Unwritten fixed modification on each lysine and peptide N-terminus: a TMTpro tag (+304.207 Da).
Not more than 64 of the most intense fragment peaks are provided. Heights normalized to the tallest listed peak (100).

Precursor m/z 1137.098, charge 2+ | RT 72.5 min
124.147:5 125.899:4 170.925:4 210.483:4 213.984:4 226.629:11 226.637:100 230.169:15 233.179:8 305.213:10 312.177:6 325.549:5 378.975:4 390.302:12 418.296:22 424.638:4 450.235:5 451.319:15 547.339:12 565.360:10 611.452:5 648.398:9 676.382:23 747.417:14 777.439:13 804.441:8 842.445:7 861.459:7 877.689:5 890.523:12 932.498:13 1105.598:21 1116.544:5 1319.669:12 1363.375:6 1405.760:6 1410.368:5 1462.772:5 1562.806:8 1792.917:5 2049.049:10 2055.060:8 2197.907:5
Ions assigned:
451.319 → y1 +K
565.360 → y2 +N
418.296 → b1 +L
547.339 → b2 +E
676.382 → b3 +E
747.417 → b4 +A
804.441 → b5 +G
861.459 → b6 +G
932.498 → b7 +A
1319.669 → b11
648.398 → y3-CH4SO
777.439 → y4-CH4SO
890.523 → y5-CH4SO
1405.760 → y11-CH4SO
1462.772 → y12-CH4SO
390.302 → a1
305.213 → whole tag
Leading candidate: LEEAGGATSAQIEM(ox)NK
Confidence: almost certain
PTMs: oxidation on M14; Chemical formula: C83[13C]14H163N21[15N]4O34S; Calculated mass: 2272.1866 Da; Measured neutral mass: 2272.181 Da

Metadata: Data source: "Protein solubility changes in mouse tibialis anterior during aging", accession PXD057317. Organism of origin: Mus musculus. The sample: material: tibialis anterior muscle; fraction: 54. The sample was digested using trypsin. The measurements used Orbitrap Exploris 480 as the mass spectrometer and HCD for fragmentation.